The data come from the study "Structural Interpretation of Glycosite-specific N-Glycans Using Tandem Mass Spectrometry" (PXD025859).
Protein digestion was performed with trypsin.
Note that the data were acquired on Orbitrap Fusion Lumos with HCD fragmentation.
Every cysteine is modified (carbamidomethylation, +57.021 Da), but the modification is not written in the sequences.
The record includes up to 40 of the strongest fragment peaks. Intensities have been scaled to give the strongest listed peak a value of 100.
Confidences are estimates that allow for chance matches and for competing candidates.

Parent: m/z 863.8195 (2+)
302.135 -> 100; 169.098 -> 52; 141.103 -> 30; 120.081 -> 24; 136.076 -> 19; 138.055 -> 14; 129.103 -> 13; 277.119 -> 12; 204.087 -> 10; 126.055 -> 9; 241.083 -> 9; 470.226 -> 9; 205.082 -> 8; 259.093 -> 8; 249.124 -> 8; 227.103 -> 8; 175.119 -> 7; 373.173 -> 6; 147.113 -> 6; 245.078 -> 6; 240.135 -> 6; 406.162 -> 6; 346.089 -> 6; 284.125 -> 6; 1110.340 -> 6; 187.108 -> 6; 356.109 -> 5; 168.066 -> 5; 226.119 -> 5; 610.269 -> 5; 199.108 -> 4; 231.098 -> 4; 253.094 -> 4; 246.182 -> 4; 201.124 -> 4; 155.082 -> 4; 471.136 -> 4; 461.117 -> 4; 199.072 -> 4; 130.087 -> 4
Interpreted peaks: {"120.081": "F immonium", "141.103": "internal PA-CO", "169.098": "internal PA", "205.082": "y2", "231.098": "internal EE-CO", "240.135": "internal APA", "241.083": "internal EE-H2O", "245.078": "internal ED", "249.124": "a2", "259.093": "internal EE", "277.119": "b2", "284.125": "y3-H2O", "302.135": "y3", "346.089": "internal DDD", "373.173": "y4", "406.162": "b3", "461.117": "internal DDDD", "470.226": "y5", "1110.340": "b9"}
Candidates, best first:
- FEEEDDDDDFPAPAD, probability 99%
Theoretical neutral mass: 1725.6166 Da | Mass error: +4.6 ppm | Share of listed intensity explained: 68% | Backbone bonds with an ion: 7 of 14 | Measured neutral mass: 1725.624 Da | Specificity: one end was not made by the enzyme | Order taken from the database: F1-E2, E4-D9, A14-D15